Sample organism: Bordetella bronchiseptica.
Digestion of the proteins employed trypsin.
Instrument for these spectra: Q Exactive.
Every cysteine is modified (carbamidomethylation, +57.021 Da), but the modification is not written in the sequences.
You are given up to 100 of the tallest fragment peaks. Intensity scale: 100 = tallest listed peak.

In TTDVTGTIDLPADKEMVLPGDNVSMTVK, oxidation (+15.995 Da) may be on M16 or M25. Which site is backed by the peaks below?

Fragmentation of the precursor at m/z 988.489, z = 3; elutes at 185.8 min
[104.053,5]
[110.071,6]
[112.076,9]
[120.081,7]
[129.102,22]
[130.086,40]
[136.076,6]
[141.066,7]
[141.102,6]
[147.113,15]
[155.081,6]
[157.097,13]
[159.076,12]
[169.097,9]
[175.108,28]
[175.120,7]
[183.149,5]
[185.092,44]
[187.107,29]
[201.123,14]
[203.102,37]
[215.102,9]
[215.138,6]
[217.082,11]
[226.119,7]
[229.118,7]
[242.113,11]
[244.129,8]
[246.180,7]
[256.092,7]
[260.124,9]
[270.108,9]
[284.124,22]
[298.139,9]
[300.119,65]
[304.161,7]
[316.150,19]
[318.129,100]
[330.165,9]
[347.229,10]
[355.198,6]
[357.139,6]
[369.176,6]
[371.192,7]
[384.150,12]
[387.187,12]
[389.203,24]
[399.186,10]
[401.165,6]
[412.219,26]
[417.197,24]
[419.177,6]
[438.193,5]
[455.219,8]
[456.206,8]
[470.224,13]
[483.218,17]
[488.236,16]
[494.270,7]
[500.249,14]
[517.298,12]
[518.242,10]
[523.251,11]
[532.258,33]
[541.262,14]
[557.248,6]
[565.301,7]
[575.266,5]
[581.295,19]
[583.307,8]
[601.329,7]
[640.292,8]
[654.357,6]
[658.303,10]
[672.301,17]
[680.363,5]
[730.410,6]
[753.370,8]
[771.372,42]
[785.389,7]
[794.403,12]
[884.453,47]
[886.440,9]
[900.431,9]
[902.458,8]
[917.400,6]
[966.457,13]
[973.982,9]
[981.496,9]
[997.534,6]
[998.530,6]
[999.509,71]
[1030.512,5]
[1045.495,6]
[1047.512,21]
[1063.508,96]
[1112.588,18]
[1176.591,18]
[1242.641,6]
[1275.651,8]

Take y10(2+) at 532.258, y5 at 581.295 and y10 at 1063.508: this evidence fits M25 and not M16. The modification is on M25: TTDVTGTIDLPADKEMVLPGDNVSM(ox)TVK.

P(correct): 99%
Peak identities:
104.053 → immonium M
129.102 → y1-H2O
130.086 → y1-NH3
141.066 → int TG-H2O
141.102 → int PA-CO
147.113 → y1
155.081 → int PG
159.076 → int TG
169.097 → int PA
175.108 → a2
185.092 → b2-H2O
187.107 → int VS
201.123 → int VT
203.102 → b2
215.102 → int DV
215.138 → int TI
217.082 → int TD
229.118 → int ID
242.113 → int TGT-H2O
244.129 → int DK
246.180 → y2
260.124 → int TGT
270.108 → int PGD
284.124 → int PAD
298.139 → int TDV-H2O
300.119 → b3-H2O
316.150 → int TDV
318.129 → b3
330.165 → int TID
347.229 → y3
384.150 → int PGDN
387.187 → int GTID
389.203 → a4
399.186 → b4-H2O
412.219 → int PADK
417.197 → b4
455.219 → y8(2+)
483.218 → int PGDNV
517.298 → y5-CH4SO
518.242 → b5
523.251 → y10-H2O(2+)
532.258 → y10(2+)
541.262 → int PADKE
575.266 → b6
581.295 → y5
658.303 → b7-H2O
672.301 → int PADKEM
680.363 → y6
730.410 → y7-CH4SO
794.403 → y7
902.458 → y9-CH4SO
966.457 → y9
973.982 → y18(2+)
999.509 → b19(2+)
1045.495 → y10-H2O
1063.508 → y10
1112.588 → y11-CH4SO
1176.591 → y11
1275.651 → y12